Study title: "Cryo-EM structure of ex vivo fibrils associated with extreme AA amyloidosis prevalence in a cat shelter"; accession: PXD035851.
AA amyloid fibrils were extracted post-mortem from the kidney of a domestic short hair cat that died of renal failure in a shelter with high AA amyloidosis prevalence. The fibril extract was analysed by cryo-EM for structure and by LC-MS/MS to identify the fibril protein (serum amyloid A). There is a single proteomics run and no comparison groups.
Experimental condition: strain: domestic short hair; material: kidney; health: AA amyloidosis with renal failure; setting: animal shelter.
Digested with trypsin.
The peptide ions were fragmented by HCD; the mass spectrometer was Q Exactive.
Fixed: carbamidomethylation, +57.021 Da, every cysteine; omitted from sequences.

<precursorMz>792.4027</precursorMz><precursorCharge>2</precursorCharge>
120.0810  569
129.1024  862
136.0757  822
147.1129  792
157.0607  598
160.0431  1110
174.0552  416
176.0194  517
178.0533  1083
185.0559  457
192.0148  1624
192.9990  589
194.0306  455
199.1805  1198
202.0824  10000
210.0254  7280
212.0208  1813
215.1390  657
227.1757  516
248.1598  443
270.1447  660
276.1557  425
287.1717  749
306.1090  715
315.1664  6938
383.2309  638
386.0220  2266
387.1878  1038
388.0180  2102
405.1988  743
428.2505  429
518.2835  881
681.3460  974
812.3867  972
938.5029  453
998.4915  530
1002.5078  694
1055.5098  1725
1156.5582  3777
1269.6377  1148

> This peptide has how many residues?
Length: 14 residues.

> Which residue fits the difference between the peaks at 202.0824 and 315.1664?
The residue matching the gap of 113.0840 is leucine or isoleucine (L/I), residue mass 113.0841.

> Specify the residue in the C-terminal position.
K (lysine).

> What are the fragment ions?
147.1129 [y1]; 276.1557 [y2]; 405.1988 [y3]; 518.2835 [y4]; 681.3460 [y5]; 812.3867 [y6]; 998.4915 [y8]; 1055.5098 [y9]; 1156.5582 [y10]; 1269.6377 [y11]; 202.0824 [b2]; 315.1664 [b3]; 428.2505 [b4]; 129.1024 [y1-H2O]; 387.1878 [y3-H2O]; 185.0559 [b2-NH3]; 287.1717 [a3]; 199.1805 [int(LI-CO)]; 215.1390 [int(IT)]; 227.1757 [int(LI)]; 136.0757 [imm(Y)]

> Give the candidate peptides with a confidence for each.
SNLITGSVMYIEEK - 99%

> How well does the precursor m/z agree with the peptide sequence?
Calc. m/z 792.4029, error -0.3 ppm.

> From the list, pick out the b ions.
b2, b3 and b4.

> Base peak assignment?
m/z 202.0824 corresponds to b2, i.e. the first 2 residues (SN), charge 1+.